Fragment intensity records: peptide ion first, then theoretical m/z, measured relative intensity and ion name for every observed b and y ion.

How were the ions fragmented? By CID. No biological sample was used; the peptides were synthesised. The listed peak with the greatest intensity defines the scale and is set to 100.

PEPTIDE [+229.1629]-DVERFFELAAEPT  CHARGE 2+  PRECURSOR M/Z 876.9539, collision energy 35
  345.197: 12% "b1"
  346.161: 2% "y3"
  444.266: 1% "b2"
  512.277: 1% "b6++"
  573.308: 2% "b3"
  576.798: 5% "b7++"
  633.340: 5% "b8++"
  655.325: 1% "y11++"
  668.859: 9% "b9++"
  704.859: 22% "y12++"
  729.409: 4% "b4"
  730.362: 3% "y7"
  768.898: 100% "b11++"
  817.425: 18% "b12++"
  1023.546: 1% "b6"
  1152.589: 3% "b7"
  1180.600: 2% "y10"
  1265.673: 2% "b8"
  1336.710: 2% "b9"
  1407.747: 4% "b10"
  1408.711: 18% "y12"
  1536.790: 12% "b11"

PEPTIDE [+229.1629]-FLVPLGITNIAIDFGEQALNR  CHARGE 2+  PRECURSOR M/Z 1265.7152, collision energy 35
  377.239: 10% "b1"
  473.283: 4% "y4"
  490.323: 44% "b2"
  589.391: 64% "b3"
  601.342: 7% "y5"
  686.444: 2% "b4"
  730.384: 1% "y6"
  787.406: 4% "y7"
  799.528: 7% "b5"
  856.549: 9% "b6"
  922.997: 2% "y17++"
  934.474: 64% "y8"
  969.633: 10% "b7"
  971.523: 5% "y18++"
  1021.057: 3% "y19++"
  1049.501: 13% "y9"
  1070.681: 4% "b8"
  1162.585: 9% "y10"
  1184.724: 7% "b9"
  1233.622: 22% "y11"
  1297.808: 12% "b10"
  1346.706: 7% "y12"
  1368.845: 12% "b11"
  1460.749: 4% "y13"
  1481.929: 11% "b12"
  1561.797: 23% "y14"
  1596.956: 36% "b13"
  1674.881: 3% "y15"
  1731.902: 16% "y16"
  1744.025: 2% "b14"
  1801.046: 1% "b15"
  1844.986: 2% "y17"
  1930.089: 3% "b16"
  1942.039: 100% "y18"

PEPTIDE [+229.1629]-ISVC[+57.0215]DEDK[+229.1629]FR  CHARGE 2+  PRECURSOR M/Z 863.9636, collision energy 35
  322.187: 1% "y2"
  343.254: 14% "b1"
  430.286: 12% "b2"
  462.261: 2% "y5++"
  529.355: 10% "b3"
  649.324: 2% "y8++"
  679.445: 100% "y3"
  689.385: 5% "b4"
  692.840: 5% "y9++"
  703.374: 2% "b8++"
  776.908: 19% "b9++"
  794.472: 16% "y4"
  804.412: 59% "b5"
  923.515: 58% "y5"
  933.455: 10% "b6"
  1038.542: 4% "y6"
  1048.482: 77% "b7"
  1198.572: 11% "y7"
  1297.641: 8% "y8"
  1384.673: 32% "y9"
  1405.740: 1% "b8"
  1552.808: 11% "b9"

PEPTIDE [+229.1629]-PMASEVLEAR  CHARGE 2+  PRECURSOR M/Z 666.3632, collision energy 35
  246.156: 58% "y2"
  358.701: 11% "y6++"
  375.199: 2% "y3"
  402.217: 2% "y7++"
  437.735: 1% "y8++"
  458.263: 14% "b2"
  488.283: 7% "y4"
  529.301: 21% "b3"
  587.351: 36% "y5"
  616.333: 16% "b4"
  716.394: 6% "y6"
  745.375: 46% "b5"
  803.426: 23% "y7"
  844.444: 43% "b6"
  874.463: 15% "y8"
  957.528: 37% "b7"
  1005.503: 8% "y9"
  1086.570: 100% "b8"
  1157.607: 24% "b9"